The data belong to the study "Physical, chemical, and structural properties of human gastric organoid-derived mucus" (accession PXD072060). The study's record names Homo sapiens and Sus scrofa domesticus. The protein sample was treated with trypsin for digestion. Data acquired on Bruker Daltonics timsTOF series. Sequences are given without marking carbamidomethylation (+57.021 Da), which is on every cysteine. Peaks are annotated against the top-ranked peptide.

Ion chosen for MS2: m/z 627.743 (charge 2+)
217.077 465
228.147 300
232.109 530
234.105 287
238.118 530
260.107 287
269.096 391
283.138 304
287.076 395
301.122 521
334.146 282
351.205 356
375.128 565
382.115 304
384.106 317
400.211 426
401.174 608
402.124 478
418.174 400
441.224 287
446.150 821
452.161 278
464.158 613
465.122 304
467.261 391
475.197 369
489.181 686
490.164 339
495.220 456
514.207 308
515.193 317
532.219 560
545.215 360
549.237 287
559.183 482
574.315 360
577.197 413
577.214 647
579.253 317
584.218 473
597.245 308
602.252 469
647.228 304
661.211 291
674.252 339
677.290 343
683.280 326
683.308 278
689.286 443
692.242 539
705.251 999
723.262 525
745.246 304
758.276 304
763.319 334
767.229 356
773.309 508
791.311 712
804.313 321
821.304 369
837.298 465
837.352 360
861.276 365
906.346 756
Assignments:
y(6)-H2O	705.251
y(4)-H2O	446.150
b(8)	906.346
b(7)	791.311
y(4)	464.158
internal CVD	375.128
b(5)	532.219
b(6)	692.242
y(6)	723.262
b(7)-H2O	773.309
y(2)-NH3	217.077
y(7)	837.298
b(4)	418.174
b(3)-H2O	287.076
y(5)-H2O	545.215
a(7)	763.319
b(5)-NH3	515.193
b(5)-H2O	514.207
y(2)	234.105
Best hit: GCSLNCVDDSQ
Chance of being right: 99%
Close rivals: none in contention
Matched intensity: 37%; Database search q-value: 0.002; Protein: Prostate stem cell antigen (PSCA, O43653); Termini: one end was not made by the enzyme